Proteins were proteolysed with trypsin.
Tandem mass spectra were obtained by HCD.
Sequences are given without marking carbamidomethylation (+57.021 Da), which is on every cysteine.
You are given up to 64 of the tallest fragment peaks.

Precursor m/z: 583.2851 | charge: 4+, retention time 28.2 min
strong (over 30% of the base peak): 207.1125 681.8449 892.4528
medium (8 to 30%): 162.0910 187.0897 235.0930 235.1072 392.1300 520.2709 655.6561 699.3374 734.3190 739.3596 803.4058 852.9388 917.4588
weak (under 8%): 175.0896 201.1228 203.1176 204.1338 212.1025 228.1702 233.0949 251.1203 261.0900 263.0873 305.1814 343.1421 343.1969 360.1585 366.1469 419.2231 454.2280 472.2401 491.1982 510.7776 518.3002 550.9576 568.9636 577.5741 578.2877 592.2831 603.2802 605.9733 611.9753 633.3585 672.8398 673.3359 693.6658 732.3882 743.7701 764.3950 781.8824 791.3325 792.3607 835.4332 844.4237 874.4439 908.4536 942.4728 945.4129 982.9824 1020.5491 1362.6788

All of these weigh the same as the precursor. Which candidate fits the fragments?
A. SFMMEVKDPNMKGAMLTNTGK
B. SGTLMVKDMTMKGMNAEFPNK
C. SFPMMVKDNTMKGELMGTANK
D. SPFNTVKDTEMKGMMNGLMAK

The answer is A. How many b and y ions does each candidate match? 23 for A, 0 for B, 2 for C and 0 for D.

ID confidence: 99%
Identified fragments:
y2	204.13
a2	207.11
PN internal	212.10
VK internal	228.17
ME-CO internal	233.09
MM-CO internal	235.09
b2	235.11
ME internal	261.09
MM internal	263.09
y3	305.18
PNM internal	343.14
VKD internal	343.20
MEV internal	360.16
b3	366.15
MME internal	392.13
y4	419.22
EVKD internal	472.24
MMEV internal	491.20
y10^2+	510.78
y5	520.27
y16^3+	568.96
y17^3+	611.98
y6	633.36
y18^3+	655.66
y13-H2O^2+	672.84
y13-NH3^2+	673.34
y13^2+	681.84
y19^3+	699.34
y14^2+	739.36
y7	764.40
y15^2+	803.41
y8	835.43
y16-NH3^2+	844.42
y16^2+	852.94
y9-H2O	874.44
y9	892.45
y17-H2O^2+	908.45
y17^2+	917.46
y18^2+	982.98
y10	1020.55
y13	1362.68